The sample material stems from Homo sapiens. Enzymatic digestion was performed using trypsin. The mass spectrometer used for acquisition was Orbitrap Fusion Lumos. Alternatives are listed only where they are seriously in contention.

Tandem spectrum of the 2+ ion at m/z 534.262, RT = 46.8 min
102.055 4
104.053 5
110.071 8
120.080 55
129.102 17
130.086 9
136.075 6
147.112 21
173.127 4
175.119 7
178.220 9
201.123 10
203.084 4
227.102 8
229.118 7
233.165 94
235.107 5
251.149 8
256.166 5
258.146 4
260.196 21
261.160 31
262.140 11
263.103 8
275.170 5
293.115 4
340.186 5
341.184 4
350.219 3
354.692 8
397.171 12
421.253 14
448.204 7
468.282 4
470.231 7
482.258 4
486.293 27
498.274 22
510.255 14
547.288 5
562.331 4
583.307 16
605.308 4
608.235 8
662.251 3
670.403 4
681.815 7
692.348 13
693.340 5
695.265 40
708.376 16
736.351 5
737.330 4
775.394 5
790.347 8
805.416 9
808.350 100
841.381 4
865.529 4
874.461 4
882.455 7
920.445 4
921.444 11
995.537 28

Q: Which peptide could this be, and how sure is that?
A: {"FDLSAQQMK": "95%"}

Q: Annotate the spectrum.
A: 104.053 -> imm M, 120.080 -> imm F, 129.102 -> y1-H2O+, 130.086 -> y1-NH3+, 147.112 -> y1+, 235.107 -> a2+, 263.103 -> b2+, 605.308 -> y5+, 692.348 -> y6+, 805.416 -> y7+, 920.445 -> y8+
Probably co-isolated: FILSC(+57.02)ADDK (2+), giving 261.160 -> b2+, 262.140 -> y2+, 448.204 -> y4+, 608.235 -> y5+, 695.265 -> y6+, 808.350 -> y7+